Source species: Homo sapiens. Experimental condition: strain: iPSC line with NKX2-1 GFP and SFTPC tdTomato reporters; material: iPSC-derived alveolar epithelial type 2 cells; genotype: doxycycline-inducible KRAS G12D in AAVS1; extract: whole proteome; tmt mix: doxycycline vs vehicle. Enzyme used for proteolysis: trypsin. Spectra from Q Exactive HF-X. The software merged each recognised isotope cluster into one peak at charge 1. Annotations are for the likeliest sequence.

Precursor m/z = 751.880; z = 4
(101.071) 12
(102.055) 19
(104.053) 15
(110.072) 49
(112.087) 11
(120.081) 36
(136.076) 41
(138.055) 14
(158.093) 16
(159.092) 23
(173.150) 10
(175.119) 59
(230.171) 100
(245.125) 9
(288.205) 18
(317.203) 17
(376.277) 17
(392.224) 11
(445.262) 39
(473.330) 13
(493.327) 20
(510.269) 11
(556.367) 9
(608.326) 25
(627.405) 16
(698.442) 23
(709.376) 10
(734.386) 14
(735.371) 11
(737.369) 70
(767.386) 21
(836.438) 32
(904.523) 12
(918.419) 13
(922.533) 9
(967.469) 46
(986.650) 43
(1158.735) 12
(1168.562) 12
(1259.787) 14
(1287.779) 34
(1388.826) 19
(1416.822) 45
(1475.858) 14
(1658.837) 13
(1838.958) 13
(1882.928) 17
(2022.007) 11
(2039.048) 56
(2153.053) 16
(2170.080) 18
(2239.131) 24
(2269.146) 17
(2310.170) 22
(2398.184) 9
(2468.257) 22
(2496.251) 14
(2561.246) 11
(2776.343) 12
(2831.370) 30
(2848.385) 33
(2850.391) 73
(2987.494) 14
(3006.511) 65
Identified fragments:
| m/z | ion |
|---|---|
| 175.119 | y1 |
| 510.269 | y4 |
| 767.386 | y6 |
| 317.203 | b1 |
| 445.262 | b2 |
| 608.326 | b3 |
| 737.369 | b4 |
| 836.438 | b5 |
| 158.093 | y1-NH3 |
| 245.125 | y2-NH3 |
| 709.376 | a4 |
| 101.071 | imm Q |
| 102.055 | imm E |
| 104.053 | imm M |
| 112.087 | imm R-NH3 |
| 120.081 | imm F |
| 136.076 | imm Y |
| 159.092 | imm W |
| 230.171 | intact tag |
Rank 1: [+229.1629]-SQYEVMAEQNRK[+229.1629]DAEAWFTSR (0.90)
Modifications: a TMT 6/10/11-plex tag on the N-terminus and a TMT 6/10/11-plex tag on K12; Chemical formula: C125[13C]8H204N34[15N]2O41S; Monoisotopic mass: 3003.4914 Da; Bonds covered: 8 of 20; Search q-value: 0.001; Protein: Keratin, type I cytoskeletal 19 (KRT19, P08727); Position in protein: 254-274; Species: Homo sapiens; Order taken from the database: M6-E15, A16-W17, F18-S20